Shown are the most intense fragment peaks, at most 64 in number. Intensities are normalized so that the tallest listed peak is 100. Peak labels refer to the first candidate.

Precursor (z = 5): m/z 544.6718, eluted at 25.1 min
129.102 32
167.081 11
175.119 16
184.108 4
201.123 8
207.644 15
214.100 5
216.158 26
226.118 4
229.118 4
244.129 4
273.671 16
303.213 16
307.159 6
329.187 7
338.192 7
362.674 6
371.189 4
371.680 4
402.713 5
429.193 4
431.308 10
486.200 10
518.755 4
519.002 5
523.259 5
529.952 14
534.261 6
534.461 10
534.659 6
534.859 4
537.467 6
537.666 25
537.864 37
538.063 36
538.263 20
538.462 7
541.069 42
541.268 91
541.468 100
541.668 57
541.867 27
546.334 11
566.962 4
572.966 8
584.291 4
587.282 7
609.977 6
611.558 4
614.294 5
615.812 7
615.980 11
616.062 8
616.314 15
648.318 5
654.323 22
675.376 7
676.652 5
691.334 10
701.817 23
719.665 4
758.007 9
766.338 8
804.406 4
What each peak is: 175.119 = y(1) +R, 303.213 = y(2) +K, 431.308 = y(3) +K, 216.158 = y(3)++, 546.334 = y(4) +D, 273.671 = y(4)++, 675.376 = y(5) +E, 338.192 = y(5)++, 402.713 = y(6)++ +E, 529.952 = y(12)+++, 572.966 = y(13)+++ +E, 615.980 = y(14)+++ +E, 654.323 = y(15)+++ +D, 207.644 = y(3)-NH3++, 329.187 = y(5)-H2O++, 486.200 = b(4)-NH3, 614.294 = b(5)-NH3, 307.159 = b(5)-H2O++, 371.189 = b(6)-H2O++, 371.680 = b(6)-NH3++, 429.193 = b(7)-NH3++, 541.069 = precursor-H2O^5, 541.268 = precursor-NH3^5, 244.129 = int. KD, 541.468 = precursor-NH3^5 iso1, 541.668 = precursor-NH3^5 iso2, 541.867 = precursor-NH3^5 iso3, 616.314 = y(14)+++ iso1
Possible identities:
  QMKDKQDEEQRLKEEEEDKKR 99%
Modifications: none
Elemental formula: C110H187N35O43S
Calculated monoisotopic mass: 2718.3243 Da
Mass error: -0.6 ppm
Intensity explained: 61%
Bond coverage: 10 of 20
Protein: Calreticulin (CALR, P27797)
Location: 356-376
Taxon: Homo sapiens
Precursor neutral mass: 2718.323 Da
Order not shown by the fragments: Q1-Q6, Q10-E15

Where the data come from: The sample was obtained from Homo sapiens. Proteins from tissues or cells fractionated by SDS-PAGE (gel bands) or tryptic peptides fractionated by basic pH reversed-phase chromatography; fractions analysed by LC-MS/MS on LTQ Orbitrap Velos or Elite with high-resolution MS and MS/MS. Experimental condition: clinical group: histologically normal; time: fetal; material: liver; extract: basic reversed-phase peptide fractionation; method: basic reversed-phase fractionation, LTQ Orbitrap Elite; fraction: 22. Cleaved with trypsin. Peptides were fragmented with HCD.